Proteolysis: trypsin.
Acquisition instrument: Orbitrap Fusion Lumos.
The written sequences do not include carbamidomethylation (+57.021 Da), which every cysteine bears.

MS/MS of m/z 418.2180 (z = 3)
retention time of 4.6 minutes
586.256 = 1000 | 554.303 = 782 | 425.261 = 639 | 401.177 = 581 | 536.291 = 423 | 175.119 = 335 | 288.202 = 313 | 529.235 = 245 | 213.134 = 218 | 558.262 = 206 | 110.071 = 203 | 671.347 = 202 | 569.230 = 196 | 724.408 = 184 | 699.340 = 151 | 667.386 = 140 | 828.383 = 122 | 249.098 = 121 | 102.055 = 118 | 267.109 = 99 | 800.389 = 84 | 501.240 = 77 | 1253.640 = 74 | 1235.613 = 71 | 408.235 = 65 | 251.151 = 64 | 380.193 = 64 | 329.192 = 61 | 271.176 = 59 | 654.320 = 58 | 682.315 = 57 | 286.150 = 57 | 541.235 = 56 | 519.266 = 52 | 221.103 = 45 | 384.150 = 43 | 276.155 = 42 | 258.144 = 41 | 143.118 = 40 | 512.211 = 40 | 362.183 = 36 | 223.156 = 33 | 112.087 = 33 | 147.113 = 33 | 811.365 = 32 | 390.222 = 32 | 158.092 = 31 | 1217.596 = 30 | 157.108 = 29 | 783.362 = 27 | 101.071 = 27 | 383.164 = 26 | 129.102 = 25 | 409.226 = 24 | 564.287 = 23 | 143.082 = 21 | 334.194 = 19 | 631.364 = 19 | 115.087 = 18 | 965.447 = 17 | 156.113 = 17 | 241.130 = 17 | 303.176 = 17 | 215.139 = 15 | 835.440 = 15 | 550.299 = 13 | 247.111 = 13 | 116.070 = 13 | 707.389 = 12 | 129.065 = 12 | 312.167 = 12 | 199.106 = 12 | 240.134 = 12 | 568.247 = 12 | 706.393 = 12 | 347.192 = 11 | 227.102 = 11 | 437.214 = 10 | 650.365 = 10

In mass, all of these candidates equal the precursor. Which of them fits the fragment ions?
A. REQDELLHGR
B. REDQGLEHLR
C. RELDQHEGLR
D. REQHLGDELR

B, peptide REDQGLEHLR. How many b and y ions does each candidate match? 4 for A, 15 for B, 4 for C and 4 for D.

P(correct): 99%
Peak assignments: 101.071 (Imm-Q) | 102.055 (Imm-E) | 110.071 (Imm-H) | 112.087 (Imm-R-NH3) | 157.108 (y1-H2O) | 158.092 (y1-NH3) | 175.119 (y1) | 213.134 (y3++) | 223.156 (int HL-CO) | 249.098 (int EH-H2O) | 251.151 (int HL) | 267.109 (int EH) | 271.176 (y2-NH3) | 286.150 (b2) | 288.202 (y2) | 334.194 (y5++) | 362.183 (int LEH-H2O) | 380.193 (int LEH) | 383.164 (b3-H2O) | 384.150 (b3-NH3) | 401.177 (b3) | 408.235 (y3-NH3) | 425.261 (y3) | 437.214 (int GLEH) | 501.240 (a4) | 512.211 (b4-NH3) | 529.235 (b4) | 536.291 (y4-H2O) | 554.303 (y4) | 558.262 (a5) | 568.247 (b5-H2O) | 569.230 (b5-NH3) | 586.256 (b5) | 650.365 (y5-NH3) | 667.386 (y5) | 671.347 (a6) | 682.315 (b6-NH3) | 699.340 (b6) | 706.393 (y6-H2O) | 724.408 (y6) | 800.389 (a7) | 828.383 (b7) | 835.440 (y7-NH3) | 965.447 (b8)